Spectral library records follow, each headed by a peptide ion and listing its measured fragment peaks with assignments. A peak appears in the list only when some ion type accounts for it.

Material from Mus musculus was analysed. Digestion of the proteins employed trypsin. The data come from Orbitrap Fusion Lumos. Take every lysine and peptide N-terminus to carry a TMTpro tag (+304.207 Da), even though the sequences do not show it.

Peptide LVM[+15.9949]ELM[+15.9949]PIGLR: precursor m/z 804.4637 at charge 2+
1126.627 | 11 <y10-CH4SO>;
989.566 | 18 <b6-CH4SO>;
906.521 | 15 <b5>;
842.533 | 15 <b5-CH4SO>;
793.448 | 14 <b4>;
751.481 | 21 <y7-CH4SO>;
729.446 | 29 <b4-CH4SO>;
638.400 | 11 <y6-CH4SO>;
555.361 | 19 <y5>;
538.333 | 12 <y5-NH3>;
517.367 | 57 <b2>;
489.372 | 58 <a2>;
418.299 | 100 <b1>;
390.304 | 40 <a1>;
328.199 | 11 <y3-NH3>;
305.215 | 40 <intact tag>;
175.119 | 47 <y1>
Confidence: firm